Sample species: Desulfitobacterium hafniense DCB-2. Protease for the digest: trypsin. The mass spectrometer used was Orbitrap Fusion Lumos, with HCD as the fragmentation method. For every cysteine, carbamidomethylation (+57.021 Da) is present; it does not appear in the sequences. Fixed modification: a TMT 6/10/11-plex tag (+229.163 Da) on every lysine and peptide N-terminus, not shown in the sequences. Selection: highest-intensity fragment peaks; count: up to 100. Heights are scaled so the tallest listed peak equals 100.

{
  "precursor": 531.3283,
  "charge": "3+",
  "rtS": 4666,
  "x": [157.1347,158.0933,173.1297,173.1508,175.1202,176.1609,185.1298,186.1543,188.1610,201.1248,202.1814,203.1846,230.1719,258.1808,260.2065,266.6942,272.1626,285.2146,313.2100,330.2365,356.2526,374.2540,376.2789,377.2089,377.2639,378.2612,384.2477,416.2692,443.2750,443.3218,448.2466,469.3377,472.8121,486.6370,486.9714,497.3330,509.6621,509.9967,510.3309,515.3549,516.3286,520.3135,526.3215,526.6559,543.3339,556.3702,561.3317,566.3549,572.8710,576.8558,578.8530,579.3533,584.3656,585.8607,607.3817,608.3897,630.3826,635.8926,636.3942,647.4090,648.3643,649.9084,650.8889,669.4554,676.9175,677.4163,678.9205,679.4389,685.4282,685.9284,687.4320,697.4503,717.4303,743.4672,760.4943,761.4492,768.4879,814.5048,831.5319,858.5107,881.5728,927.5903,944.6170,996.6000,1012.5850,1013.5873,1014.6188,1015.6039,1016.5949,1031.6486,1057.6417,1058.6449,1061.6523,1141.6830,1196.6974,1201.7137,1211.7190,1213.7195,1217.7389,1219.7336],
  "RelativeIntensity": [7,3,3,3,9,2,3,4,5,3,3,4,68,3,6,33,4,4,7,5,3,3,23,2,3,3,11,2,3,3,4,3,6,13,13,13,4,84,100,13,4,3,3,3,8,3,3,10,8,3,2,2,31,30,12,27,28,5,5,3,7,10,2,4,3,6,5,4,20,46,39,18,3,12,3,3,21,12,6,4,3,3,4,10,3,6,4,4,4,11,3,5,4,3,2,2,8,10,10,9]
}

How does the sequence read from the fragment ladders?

Precursor record: m/z 531.3283 | charge 3+ | neutral mass 1590.963 Da.

y ladder from the C-terminus, baseline water + proton = 19.018:
y1 376.2789: +357.2611 = K(+229.16)
y3 647.4090: +271.1301 = a mass that would fit D + R
y4 760.4943: +113.0853 = L/I
y5 831.5319: +71.0376 = A
y6 944.6170: +113.0851 = L/I
y7 1031.6486: +87.0316 = S
Delta (MH+ - last y): 560.32 = unidentified residues

In the b series, reading runs from the N-terminus and begins at a proton (1.007):
b1 377.2089: +376.2016 = M(+15.99) with the terminal +229.16
b2 448.2466: +71.0377 = A
b3 561.3317: +113.0851 = L/I
b4 648.3643: +87.0326 = S
b5 761.4492: +113.0849 = L/I

Sequence with mass gaps: M[Oxidation]ALSLAL{271.1301}K. L stands for leucine or isoleucine, which have the same mass.

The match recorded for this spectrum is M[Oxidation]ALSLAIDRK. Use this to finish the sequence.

DR weighs 271.128, for the gap of 271.1301.
The whole peptide comes to 1590.953 Da, against 1590.963 measured.

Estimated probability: 0.99
Ions assigned:
mz,ion
376.2789,y1
266.6942,y2(2+)
647.4090,y3
760.4943,y4
831.5319,y5
416.2692,y5(2+)
944.6170,y6
472.8121,y6(2+)
1031.6486,y7
516.3286,y7(2+)
572.8710,y8(2+)
608.3897,y9(2+)
377.2089,b1
448.2466,b2
561.3317,b3
648.3643,b4
761.4492,b5
515.3549,y2-NH3
258.1808,y2-NH3(2+)
630.3826,y3-NH3
743.4672,y4-NH3
814.5048,y5-NH3
927.5903,y6-NH3
1014.6188,y7-NH3
384.2477,b2-CH4SO
497.3330,b3-CH4SO
584.3656,b4-CH4SO
697.4503,b5-CH4SO
768.4879,b6-CH4SO
881.5728,b7-CH4SO
996.6000,b8-CH4SO
509.9967,parent-CH4SO(3+)
272.1626,internal ALS
230.1719,cleaved tag
510.3309,parent-CH4SO(3+) iso1